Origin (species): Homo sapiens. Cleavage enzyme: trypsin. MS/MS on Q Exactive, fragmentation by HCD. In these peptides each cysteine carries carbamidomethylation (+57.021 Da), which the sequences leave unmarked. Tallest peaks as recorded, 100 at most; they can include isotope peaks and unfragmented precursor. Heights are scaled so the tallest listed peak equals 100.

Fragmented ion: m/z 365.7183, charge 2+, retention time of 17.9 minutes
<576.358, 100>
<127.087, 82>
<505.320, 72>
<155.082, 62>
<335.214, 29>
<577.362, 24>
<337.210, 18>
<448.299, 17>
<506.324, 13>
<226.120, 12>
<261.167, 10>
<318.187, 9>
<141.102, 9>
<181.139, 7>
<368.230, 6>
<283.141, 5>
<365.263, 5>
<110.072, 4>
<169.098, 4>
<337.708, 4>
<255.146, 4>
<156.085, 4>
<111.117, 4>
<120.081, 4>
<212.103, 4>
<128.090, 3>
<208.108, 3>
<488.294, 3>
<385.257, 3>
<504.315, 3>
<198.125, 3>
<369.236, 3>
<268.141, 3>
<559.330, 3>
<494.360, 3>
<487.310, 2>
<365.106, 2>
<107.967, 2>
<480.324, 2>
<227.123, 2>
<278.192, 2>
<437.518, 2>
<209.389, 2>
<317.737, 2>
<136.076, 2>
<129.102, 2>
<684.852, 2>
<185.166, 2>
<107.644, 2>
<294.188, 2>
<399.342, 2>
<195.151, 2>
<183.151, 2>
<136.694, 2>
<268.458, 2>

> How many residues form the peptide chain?
Peptide length = 8 residues.

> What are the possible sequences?
GPAGLGPR[+6.0201]
Probability correct: 99%
Not ruled out: n/a

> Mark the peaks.
181.139 is y1, 278.192 is y2, 335.214 is y3, 448.299 is y4, 505.320 is y5, 576.358 is y6, 337.210 is y7^2, 155.082 is b2, 226.120 is b3, 283.141 is b4, 261.167 is y2-17, 318.187 is y3-17, 488.294 is y5-17, 559.330 is y6-17, 208.108 is b3-18, 127.087 is a2, 198.125 is a3, 255.146 is a4, 141.102 is internal PA-28, 169.098 is internal PA, 128.090 is a2 isotope, 156.085 is b2 isotope, 227.123 is b3 isotope, 337.708 is y7^2 isotope, 506.324 is y5 isotope, 577.362 is y6 isotope

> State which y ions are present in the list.
y1, y2, y3, y4, y5, y6 and y7.